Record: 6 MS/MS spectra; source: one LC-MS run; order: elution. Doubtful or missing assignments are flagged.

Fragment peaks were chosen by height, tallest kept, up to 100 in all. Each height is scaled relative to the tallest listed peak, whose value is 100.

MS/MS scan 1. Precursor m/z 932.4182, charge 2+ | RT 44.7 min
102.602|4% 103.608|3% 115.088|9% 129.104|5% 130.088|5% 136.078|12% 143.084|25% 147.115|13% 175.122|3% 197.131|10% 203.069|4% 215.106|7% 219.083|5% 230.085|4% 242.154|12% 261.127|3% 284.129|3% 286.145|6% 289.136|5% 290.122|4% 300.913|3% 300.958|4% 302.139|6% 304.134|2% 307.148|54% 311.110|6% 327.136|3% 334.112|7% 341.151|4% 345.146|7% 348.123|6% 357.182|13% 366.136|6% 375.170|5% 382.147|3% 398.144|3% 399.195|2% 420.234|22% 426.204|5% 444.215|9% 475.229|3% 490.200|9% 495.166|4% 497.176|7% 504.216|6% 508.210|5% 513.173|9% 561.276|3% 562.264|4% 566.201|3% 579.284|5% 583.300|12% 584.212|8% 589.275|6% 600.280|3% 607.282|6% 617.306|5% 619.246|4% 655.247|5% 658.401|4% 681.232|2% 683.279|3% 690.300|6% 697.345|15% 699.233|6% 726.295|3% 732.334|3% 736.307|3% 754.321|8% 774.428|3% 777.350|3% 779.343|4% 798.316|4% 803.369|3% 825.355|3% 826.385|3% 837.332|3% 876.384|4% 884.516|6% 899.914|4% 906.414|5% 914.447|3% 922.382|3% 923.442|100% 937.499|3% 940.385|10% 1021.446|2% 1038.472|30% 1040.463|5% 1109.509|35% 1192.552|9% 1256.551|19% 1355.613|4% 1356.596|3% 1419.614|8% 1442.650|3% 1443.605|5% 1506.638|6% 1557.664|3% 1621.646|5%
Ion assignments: 147.115 y1, 307.148 y2, 420.234 y3, 583.300 y4, 697.345 y5, 826.385 y6, 923.442 y7, 1038.472 y8, 1109.509 y9, 1256.551 y10, 1419.614 y11, 1506.638 y12, 143.084 b2, 242.154 b3, 357.182 b4, 444.215 b5, 607.282 b6, 754.321 b7, 825.355 b8, 940.385 b9, 1443.605 b13, 129.104 y1-H2O, 130.088 y1-NH3, 289.136 y2-H2O, 290.122 y2-NH3, 906.414 y7-NH3, 1021.446 y8-NH3, 1192.552 y10-CH4SO, 1355.613 y11-CH4SO, 1442.650 y12-CH4SO, 426.204 b5-H2O, 589.275 b6-H2O, 736.307 b7-H2O, 876.384 b9-CH4SO, 922.382 b9-H2O, 115.088 a2, 579.284 a6, 899.914 p-CH4SO^2, 203.069 internal DS, 215.106 internal VD, 219.083 internal M[Oxidation]A, 284.129 internal ADP, 286.145 internal AVD, 302.139 internal VDS, 311.110 internal YM[Oxidation], 334.112 internal M[Oxidation]AD, 341.151 internal PEN, 348.123 internal DSY-H2O, 366.136 internal DSY, 382.147 internal YM[Oxidation]A, 398.144 internal SYM[Oxidation], 497.176 internal YM[Oxidation]AD, 504.216 internal PENY, 513.173 internal DSYM[Oxidation], 617.306 internal PENYI, 136.078 imm Y
First choice: AAVDSYM[Oxidation]ADPENYIC[Carbamidomethyl]K selected as M+1
Posterior probability: 0.99
Mods: oxidation on M7 and carbamidomethylation on C15; Taxon: Brochothrix thermosphacta; Measured neutral mass: 1862.822 Da (M+1 peak)

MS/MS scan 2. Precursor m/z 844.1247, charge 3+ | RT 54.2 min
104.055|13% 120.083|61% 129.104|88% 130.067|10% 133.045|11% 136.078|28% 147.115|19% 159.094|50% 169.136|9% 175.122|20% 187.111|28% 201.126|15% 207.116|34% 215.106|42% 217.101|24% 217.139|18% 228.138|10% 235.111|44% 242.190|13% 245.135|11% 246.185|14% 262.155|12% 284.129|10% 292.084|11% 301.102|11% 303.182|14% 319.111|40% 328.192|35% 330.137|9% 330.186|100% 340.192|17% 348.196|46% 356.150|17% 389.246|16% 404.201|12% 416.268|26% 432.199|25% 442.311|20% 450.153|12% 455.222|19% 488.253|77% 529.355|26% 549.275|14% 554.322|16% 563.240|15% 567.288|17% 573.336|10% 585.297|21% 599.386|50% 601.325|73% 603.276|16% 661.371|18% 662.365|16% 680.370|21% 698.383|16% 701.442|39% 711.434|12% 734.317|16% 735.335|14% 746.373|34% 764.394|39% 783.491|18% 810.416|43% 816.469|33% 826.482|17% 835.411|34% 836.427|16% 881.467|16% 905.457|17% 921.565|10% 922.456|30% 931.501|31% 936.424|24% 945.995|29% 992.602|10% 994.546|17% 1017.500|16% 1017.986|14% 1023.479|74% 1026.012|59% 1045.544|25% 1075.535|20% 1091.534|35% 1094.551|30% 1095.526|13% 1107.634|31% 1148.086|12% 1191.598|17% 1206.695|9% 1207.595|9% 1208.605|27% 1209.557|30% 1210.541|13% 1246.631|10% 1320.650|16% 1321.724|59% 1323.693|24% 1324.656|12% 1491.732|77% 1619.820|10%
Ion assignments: 147.115 y1, 246.185 y2, 601.325 y5, 764.394 y6, 922.456 y8, 1094.551 y10, 215.106 b2, 328.192 b3, 711.434 b6, 921.565 b8, 992.602 b9, 1107.634 b10, 554.322 b10^2, 1206.695 b11, 1321.724 b12, 661.371 b12^2, 129.104 y1-H2O, 187.111 a2, 330.137 internal DVD, 356.150 internal PEE, 455.222 internal PEEV, 136.078 imm Y
First choice: DVILNRPIADVDIATSAYPEEVK selected as M+2
Posterior probability: 0.99
Mods: none; Taxon: Brochothrix thermosphacta; Measured neutral mass: 2529.352 Da (M+2 peak)

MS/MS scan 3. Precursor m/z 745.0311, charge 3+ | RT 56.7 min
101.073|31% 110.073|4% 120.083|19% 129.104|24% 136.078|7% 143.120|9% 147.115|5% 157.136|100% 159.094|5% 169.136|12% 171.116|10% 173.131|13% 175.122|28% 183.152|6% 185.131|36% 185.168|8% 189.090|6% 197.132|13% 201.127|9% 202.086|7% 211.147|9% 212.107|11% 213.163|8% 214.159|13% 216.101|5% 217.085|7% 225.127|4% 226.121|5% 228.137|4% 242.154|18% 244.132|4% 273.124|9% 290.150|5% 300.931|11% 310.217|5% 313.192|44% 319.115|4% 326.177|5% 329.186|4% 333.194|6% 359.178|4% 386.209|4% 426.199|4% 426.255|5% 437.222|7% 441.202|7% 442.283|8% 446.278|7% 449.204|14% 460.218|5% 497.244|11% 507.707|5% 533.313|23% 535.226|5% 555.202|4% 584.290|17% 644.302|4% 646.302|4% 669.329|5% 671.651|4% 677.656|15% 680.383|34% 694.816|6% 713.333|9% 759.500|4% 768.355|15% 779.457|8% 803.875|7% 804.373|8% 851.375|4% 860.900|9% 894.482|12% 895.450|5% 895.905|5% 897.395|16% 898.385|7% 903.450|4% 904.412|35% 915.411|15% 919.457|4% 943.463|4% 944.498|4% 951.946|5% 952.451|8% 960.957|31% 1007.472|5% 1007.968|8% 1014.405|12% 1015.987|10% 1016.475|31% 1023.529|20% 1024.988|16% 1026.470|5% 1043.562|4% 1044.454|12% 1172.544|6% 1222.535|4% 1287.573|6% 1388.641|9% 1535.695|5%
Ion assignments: 175.122 y1, 290.150 y2, 437.222 y3, 584.290 y4, 713.333 y5, 915.411 y6, 1044.454 y7, 1172.544 y8, 1287.573 y9, 644.302 y9^2, 1388.641 y10, 694.816 y10^2, 1535.695 y11, 768.355 y11^2, 803.875 y12^2, 860.900 y13^2, 904.412 y14^2, 960.957 y15^2, 1024.988 y16^2, 185.131 b2, 313.192 b3, 273.124 y2-NH3, 897.395 y6-H2O, 898.385 y6-NH3, 449.204 y6-H2O^2, 895.905 y14-NH3^2, 951.946 y15-H2O^2, 952.451 y15-NH3^2, 1015.987 y16-H2O^2, 1016.475 y16-NH3^2, 680.383 b7-H2O, 157.136 a2, 173.131 internal LS-CO, 189.090 internal TD-CO, 201.127 internal LS, 202.086 internal SN, 214.159 internal IQ-CO, 217.085 internal TD, 242.154 internal IQ, 244.132 internal DK, 329.186 internal QLS, 386.209 internal LSNA, 101.073 imm Q, 120.083 imm F, 159.094 imm W, 804.373 y12^2+i
First choice: AIQLSNAFTDKEW[Oxidation]EFFDR
Posterior probability: 0.90
Mods: oxidation on W13; Measured neutral mass: 2232.071 Da

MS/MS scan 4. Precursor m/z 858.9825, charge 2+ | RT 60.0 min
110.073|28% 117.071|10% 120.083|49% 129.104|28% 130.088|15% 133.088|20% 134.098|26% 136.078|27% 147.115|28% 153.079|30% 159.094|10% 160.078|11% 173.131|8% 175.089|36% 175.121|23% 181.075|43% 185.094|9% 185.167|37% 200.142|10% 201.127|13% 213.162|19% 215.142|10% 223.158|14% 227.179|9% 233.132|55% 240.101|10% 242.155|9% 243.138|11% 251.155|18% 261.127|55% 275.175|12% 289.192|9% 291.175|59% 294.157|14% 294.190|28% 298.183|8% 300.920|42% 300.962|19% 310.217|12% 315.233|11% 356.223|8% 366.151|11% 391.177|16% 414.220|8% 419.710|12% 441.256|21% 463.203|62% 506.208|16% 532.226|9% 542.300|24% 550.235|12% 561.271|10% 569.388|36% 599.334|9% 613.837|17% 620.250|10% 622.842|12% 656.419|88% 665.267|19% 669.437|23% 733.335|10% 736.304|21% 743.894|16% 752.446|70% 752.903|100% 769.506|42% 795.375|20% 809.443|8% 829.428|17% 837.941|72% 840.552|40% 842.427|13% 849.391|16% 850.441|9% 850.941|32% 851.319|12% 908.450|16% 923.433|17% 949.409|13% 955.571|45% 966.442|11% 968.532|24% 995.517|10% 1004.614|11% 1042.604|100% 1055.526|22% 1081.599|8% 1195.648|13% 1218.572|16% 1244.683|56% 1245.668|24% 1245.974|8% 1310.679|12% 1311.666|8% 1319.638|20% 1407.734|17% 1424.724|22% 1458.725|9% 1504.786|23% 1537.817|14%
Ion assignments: 175.121 y1, 569.388 y5, 656.419 y6, 769.506 y7, 840.552 y8, 955.571 y9, 1042.604 y10, 1244.683 y11, 622.842 y11^2, 1407.734 y12, 1504.786 y13, 752.903 y13^2, 809.443 y14^2, 213.162 b2, 310.217 b3, 613.837 y11-H2O^2, 743.894 y13-H2O^2, 185.167 a2, 298.183 internal ISP, 463.203 internal PYW[Oxidation], 550.235 internal PYW[Oxidation]S, 665.267 internal PYW[Oxidation]SD, 736.304 internal PYW[Oxidation]SDA, 136.078 imm Y, 159.094 imm W
First choice: VLPYW[Oxidation]SDAISPALLR
Posterior probability: 0.90
Mods: oxidation on W5; Taxon: Brochothrix thermosphacta; Measured neutral mass: 1715.950 Da

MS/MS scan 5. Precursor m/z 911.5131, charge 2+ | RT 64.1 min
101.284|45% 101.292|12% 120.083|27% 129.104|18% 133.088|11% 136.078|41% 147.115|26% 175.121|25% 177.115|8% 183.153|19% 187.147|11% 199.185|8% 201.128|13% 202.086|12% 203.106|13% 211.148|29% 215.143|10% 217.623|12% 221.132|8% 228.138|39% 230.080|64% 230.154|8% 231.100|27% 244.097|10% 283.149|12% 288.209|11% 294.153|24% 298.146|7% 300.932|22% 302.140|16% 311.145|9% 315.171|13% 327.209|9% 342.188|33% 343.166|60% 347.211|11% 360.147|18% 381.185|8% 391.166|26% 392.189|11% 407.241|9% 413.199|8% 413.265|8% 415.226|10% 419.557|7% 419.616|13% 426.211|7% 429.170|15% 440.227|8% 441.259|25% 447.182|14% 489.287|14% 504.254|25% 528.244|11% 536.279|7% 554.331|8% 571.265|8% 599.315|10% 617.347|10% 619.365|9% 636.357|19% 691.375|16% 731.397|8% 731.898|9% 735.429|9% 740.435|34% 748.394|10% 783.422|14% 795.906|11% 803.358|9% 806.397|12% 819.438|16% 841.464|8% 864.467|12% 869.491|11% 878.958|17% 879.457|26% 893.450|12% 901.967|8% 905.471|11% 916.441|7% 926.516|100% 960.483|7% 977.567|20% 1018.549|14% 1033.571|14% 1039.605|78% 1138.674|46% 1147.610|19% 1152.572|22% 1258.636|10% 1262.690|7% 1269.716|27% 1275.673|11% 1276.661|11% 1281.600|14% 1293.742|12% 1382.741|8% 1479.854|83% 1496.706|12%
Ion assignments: 175.121 y1, 288.209 y2, 869.491 y8, 926.516 y9, 1039.605 y10, 1138.674 y11, 1269.716 y12, 1479.854 y14, 740.435 y14^2, 230.080 b2, 343.166 b3, 783.422 b7, 536.279 b5-NH3, 202.086 a2, 315.171 a3, 298.146 internal SN[Ammonia-loss]L, 342.188 internal PLM, 441.259 internal PLMV
First choice: NDIPLMVLGNGSN[Ammonia-loss]LIIR
Posterior probability: 0.35
Also possible: NDIPLMVLGN[Ammonia-loss]GSNLIIR (confidence 0.35)
Positional isomers that this scan does not fully resolve.
Measured neutral mass: 1821.012 Da

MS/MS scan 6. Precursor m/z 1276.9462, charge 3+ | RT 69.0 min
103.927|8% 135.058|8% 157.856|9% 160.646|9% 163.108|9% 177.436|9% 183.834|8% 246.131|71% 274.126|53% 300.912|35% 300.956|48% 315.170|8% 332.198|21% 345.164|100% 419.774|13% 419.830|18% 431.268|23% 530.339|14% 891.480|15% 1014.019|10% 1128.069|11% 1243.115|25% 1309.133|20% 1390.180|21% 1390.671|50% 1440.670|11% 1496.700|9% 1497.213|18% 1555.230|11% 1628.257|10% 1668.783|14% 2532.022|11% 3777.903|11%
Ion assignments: 332.198 y3, 431.268 y4, 530.339 y5, 1014.019 y17^2, 1128.069 y19^2, 1243.115 y21^2, 1390.180 y23^2, 1497.213 y25^2, 1668.783 y28^2, 274.126 b2, 345.164 b3, 315.170 y3-NH3, 246.131 a2, 1390.671 y23^2+i
First choice: C[Carbamidomethyl]LAFNNDN[Deamidated]VYMTEDIMDFWRPLYSETAVVQGK selected as M+1
Posterior probability: 0.50
Also possible: C[Carbamidomethyl]LAFNNDNVYMTEDIMDFWRPLYSETAVVQGK selected as M+2 (confidence 0.20); C[Carbamidomethyl]LAFNN[Deamidated]DNVYMTEDIMDFWRPLYSETAVVQGK selected as M+1 (confidence 0.10); C[Carbamidomethyl]LAFN[Deamidated]NDNVYMTEDIMDFWRPLYSETAVVQGK selected as M+1 (confidence 0.10)
The 1 Da shift has two readings: isotope or deamidation.
Taxon: Brochothrix thermosphacta; Measured neutral mass: 3827.817 Da (M+1 peak)

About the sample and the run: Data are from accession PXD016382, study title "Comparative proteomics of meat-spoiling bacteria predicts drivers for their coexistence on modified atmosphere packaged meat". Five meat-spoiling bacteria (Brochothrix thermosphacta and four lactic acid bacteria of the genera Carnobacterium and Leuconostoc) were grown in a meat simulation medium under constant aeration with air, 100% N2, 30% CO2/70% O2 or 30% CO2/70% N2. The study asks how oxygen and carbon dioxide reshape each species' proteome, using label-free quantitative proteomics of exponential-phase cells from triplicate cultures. The sample: material: bacterial cells; medium: meat simulation medium; time: exponential growth phase. The enzyme used for digestion was trypsin. The mass spectrometer used was Q Exactive HF-X, with HCD as the fragmentation method.